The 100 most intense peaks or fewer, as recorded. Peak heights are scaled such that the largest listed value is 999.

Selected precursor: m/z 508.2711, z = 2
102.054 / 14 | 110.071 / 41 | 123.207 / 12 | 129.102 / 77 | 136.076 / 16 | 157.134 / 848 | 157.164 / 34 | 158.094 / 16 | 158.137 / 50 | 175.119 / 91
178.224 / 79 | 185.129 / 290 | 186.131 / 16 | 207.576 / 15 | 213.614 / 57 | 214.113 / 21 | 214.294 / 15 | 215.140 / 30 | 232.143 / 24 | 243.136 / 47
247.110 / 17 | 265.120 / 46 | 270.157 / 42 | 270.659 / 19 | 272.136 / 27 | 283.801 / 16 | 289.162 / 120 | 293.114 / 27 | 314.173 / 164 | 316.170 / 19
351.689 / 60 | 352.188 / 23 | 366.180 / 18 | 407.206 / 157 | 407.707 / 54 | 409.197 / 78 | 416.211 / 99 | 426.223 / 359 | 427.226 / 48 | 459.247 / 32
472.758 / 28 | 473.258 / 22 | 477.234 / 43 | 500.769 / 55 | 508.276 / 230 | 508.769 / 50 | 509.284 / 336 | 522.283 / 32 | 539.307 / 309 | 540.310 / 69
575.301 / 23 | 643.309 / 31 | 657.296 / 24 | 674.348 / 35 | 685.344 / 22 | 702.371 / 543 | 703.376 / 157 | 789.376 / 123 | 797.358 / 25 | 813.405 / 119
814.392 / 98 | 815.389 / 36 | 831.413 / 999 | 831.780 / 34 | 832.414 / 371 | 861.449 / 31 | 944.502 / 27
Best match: AIEYIHNR
Confidence: 0.99
Theoretical neutral mass: 1014.5247 Da | Precursor mass error: +2.9 ppm | Explained intensity: 79% | Cleavages seen: 7 of 7 | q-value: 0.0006
Identified fragments:
* 831.413 = y6
* 157.134 = a2
* 702.371 = y5
* 832.414 = y6 isotope
* 426.223 = y3
* 539.307 = y4
* 185.129 = b2
* 314.173 = b3
* 407.206 = y6-H2O++
* 703.376 = y5 isotope
* 289.162 = y2
* 813.405 = y6-H2O
* 416.211 = y6++
* 814.392 = y6-NH3
* 175.119 = y1
* 409.197 = y3-NH3
* 540.310 = y4 isotope
* 351.689 = y5++
* 407.707 = y6-H2O++ isotope
* 158.137 = a2 isotope
* 427.226 = y3 isotope
* 243.136 = int IE
* 265.120 = int EY-CO
* 477.234 = b4
* 270.157 = y4++
* 110.071 = H immonium
* 815.389 = y6-NH3 isotope
* 522.283 = y4-NH3
* 215.140 = int IE-CO
* 272.136 = y2-NH3
* 944.502 = y7
* 293.114 = int EY
* 352.188 = y5++ isotope
* 685.344 = y5-NH3
* 270.659 = y4++ isotope
* 158.094 = y1-NH3
* 186.131 = b2 isotope
* 136.076 = Y immonium
* 102.054 = E immonium

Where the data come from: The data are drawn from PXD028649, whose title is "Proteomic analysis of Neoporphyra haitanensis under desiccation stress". The sample was sourced from Pyropia haitanensis. The sample: material: thalli; treatment: hydrated (control). The digest was prepared with trypsin. Run on Orbitrap Fusion Lumos, fragmented with HCD.